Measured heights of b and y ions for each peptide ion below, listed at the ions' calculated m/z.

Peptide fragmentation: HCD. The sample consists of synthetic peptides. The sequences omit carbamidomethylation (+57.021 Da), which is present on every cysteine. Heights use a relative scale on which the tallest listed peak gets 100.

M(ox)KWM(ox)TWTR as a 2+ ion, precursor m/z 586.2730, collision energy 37
175.119 59 y1
276.138 52 b2
276.167 27 y2
448.708 8 y6++
462.246 35 y3
512.755 35 y7++
563.294 68 y4
710.329 67 y5
896.408 100 y6
1024.503 8 y7

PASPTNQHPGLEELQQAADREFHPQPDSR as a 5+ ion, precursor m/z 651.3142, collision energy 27
169.097 31 b2
175.119 8 y1
256.129 18 b3
262.151 100 y2
350.175 87 y6++
417.199 17 b8++
418.704 3 y7++
423.543 13 y10+++
474.231 38 y4
492.238 19 y8++
602.289 6 y5
615.299 4 b12++
632.310 13 y16+++
634.810 4 y10++
675.324 6 y17+++
679.820 8 b13++
692.324 4 y11++
696.331 14 b7
699.342 19 y6
718.338 4 y18+++
727.842 6 y12++
736.362 6 b14++
757.365 10 b21+++
763.361 10 y13++
775.040 7 y20+++
807.391 50 y21+++
827.390 6 y14++
833.390 12 b8
852.074 6 b23+++
853.077 7 y22+++
884.425 4 b24+++
947.961 4 y16++
1209.078 4 b22++

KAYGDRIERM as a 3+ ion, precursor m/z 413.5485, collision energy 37
150.058 8 y1
306.159 15 y2
352.697 36 y5++
410.211 4 y6++
435.202 10 y3
438.721 12 y7++
467.243 5 b8++
520.253 45 y8++
548.286 15 y4
555.772 100 y9++

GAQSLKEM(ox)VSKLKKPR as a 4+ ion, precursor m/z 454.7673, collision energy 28
129.066 17 b2
136.589 1 y2++
175.119 1 y1
257.124 3 b3
264.684 1 y4++
272.172 4 y2
321.227 2 y5++
344.156 1 b4
368.230 1 y9+++
385.274 1 y6++
400.267 4 y3
411.245 1 y10+++
428.790 4 y7++
431.210 1 b8++
453.943 12 y11+++
478.324 3 y8++
491.638 15 y12+++
520.648 100 y13+++
528.362 4 y4
551.842 2 y9++
563.334 47 y14+++
587.013 1 y15+++
616.363 9 y10++
641.446 3 y5
680.411 7 y11++
736.953 1 y12++
769.541 1 y6
780.469 1 y13++
856.573 1 y7

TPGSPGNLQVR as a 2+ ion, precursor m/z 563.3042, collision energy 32
175.119 5 y1
199.108 14 b2
256.129 9 b3
274.187 2 y2
343.161 25 b4
392.227 29 y7++
402.246 4 y3
435.743 7 y8++
464.254 1 y9++
497.235 1 b6
512.780 46 y10++
515.330 4 y4
611.278 1 b7
629.373 5 y5
686.394 12 y6
783.447 100 y7
870.479 14 y8
927.501 41 y9
951.489 1 b10
1024.553 4 y10

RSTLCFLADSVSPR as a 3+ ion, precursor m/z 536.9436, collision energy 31
175.119 17 y1
229.640 2 y4++
244.140 1 b2
272.172 10 y2
273.156 1 y5++
309.655 18 b5++
330.669 1 y6++
359.204 40 y3
383.189 14 b6++
422.730 1 y8++
439.731 7 b7++
458.272 46 y4
475.250 5 b8++
496.264 3 y9++
545.304 62 y5
576.279 1 y10++
618.303 66 b5
660.331 82 y6
731.368 97 y7
765.371 100 b6
844.452 17 y8
878.455 23 b7
949.492 4 b8
991.521 5 y9
1064.519 2 b9
1151.551 2 y10

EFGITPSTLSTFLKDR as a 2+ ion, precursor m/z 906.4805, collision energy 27
175.119 6 y1
277.118 5 b2
290.146 3 y2
334.140 23 b3
418.241 4 y3
447.224 10 b4
531.325 3 y4
540.806 1 y9++
548.271 15 b5
632.848 29 y11++
645.324 1 b6
678.393 2 y5
683.372 34 y12++
732.356 1 b7
739.914 3 y13++
768.425 12 y14++
779.441 3 y6
833.404 2 b8
841.959 3 y15++
866.473 11 y7
979.557 6 y8
1080.605 5 y9
1167.637 6 y10
1264.690 100 y11
1365.737 39 y12
1478.821 2 y13
1535.843 3 y14
1637.842 2 b15

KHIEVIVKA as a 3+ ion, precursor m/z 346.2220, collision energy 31
133.584 1 b2++
215.655 5 y4++
218.150 100 y2
254.648 6 b4++
266.161 28 b2
304.182 3 b5++
317.218 52 y3
379.245 16 b3
430.302 22 y4
508.288 20 b4
529.371 6 y5
607.356 19 b5
658.413 2 y6
720.440 5 b6